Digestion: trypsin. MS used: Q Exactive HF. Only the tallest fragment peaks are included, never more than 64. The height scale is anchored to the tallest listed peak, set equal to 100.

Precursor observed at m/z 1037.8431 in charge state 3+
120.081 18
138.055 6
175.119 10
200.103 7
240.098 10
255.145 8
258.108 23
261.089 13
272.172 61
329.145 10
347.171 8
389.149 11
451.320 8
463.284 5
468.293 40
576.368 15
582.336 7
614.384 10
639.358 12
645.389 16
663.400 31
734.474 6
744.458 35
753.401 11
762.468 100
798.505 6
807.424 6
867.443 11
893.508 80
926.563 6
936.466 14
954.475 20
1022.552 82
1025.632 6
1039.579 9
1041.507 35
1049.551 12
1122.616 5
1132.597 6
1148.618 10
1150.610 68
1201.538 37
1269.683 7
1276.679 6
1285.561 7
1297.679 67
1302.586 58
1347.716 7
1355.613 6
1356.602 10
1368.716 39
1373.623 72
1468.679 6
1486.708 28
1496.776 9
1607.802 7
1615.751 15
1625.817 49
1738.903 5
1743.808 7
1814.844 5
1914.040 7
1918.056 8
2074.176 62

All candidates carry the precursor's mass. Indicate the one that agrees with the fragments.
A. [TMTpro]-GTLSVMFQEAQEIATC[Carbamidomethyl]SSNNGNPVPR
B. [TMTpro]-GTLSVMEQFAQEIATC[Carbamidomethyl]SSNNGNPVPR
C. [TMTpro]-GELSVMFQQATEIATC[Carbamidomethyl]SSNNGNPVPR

Choose B, [TMTpro]-GTLSVMEQFAQEIATC[Carbamidomethyl]SSNNGNPVPR.

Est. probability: 0.99
Fragment assignments:
- b5, 762.468
- b7, 1022.552
- b6, 893.508
- y13, 1373.623
- b8, 1150.610
- b9, 1297.679
- y2, 272.172
- y12, 1302.586
- b12, 1625.817
- y4, 468.293
- b10, 1368.716
- y11, 1201.538
- b5-H2O, 744.458
- y10, 1041.507
- b4, 663.400
- y14, 1486.708
- EQ internal, 258.108
- y9, 954.475
- Imm-F, 120.081
- b4-H2O, 645.389
- y15, 1615.751
- b3, 576.368
- y9-H2O, 936.466
- ME internal, 261.089
- y6, 639.358
- y8, 867.443
- MEQ internal, 389.149
- y7, 753.401
- y13-NH3, 1356.602
- EQ-H2O internal, 240.098
- AQE internal, 329.145
- y1, 175.119
- b11, 1496.776
- y2-NH3, 255.145
- QFA internal, 347.171
- AQ internal, 200.103
- a9, 1269.683
- y16, 1743.808
- y12-NH3, 1285.561
- y5, 582.336
- b12-H2O, 1607.802
- a5, 734.474
- y13-H2O, 1355.613
- b8-H2O, 1132.597
- b2, 463.284
- b13, 1738.903
- a8, 1122.616
- y17, 1814.844